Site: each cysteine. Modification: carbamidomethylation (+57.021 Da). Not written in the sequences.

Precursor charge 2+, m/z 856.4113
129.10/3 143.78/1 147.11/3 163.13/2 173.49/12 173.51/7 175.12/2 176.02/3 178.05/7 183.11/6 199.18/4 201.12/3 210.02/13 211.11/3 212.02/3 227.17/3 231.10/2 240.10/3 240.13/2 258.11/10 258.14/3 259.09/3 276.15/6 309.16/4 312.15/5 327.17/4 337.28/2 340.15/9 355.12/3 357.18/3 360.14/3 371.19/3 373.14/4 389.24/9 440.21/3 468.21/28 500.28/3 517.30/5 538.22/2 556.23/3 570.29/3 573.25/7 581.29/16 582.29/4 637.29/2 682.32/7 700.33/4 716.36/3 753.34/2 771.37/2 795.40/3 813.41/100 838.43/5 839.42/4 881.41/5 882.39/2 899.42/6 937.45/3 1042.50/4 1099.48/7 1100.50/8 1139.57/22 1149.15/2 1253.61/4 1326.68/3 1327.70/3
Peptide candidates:
1. VTEENPTQPPSREDL, 0.90
Modified residues: none
Molecular formula: C71H114N20O29
Backbone bonds with an ion: 5 of 14
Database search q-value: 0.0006
Protein: Protein disulfide isomerase Creld2 (Creld2, Q9CYA0)
Organism: Mus musculus
Annotated peaks:
ion	m/z
b2-H2O	183.11
b2	201.12
internal TE	231.10
internal EE	259.09
internal PTQ-H2O	309.16
b3-H2O	312.15
internal PTQ	327.17
internal EEN-H2O	355.12
internal TEE	360.14
internal EEN	373.14
b5-NH3	556.23
y10^2	570.29
b5	573.25
internal PPSRED	682.32
y6	716.36
b7-H2O	753.34
y7-H2O	795.40
y7	813.41
b8-H2O	881.41
b8-NH3	882.39
b8	899.42
y10	1139.57
y11	1253.61

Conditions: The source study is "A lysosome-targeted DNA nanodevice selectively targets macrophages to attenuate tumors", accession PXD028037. Sample source (organism): Mus musculus. Proteins were proteolysed with trypsin. MS/MS on Orbitrap Fusion Lumos, fragmentation by HCD.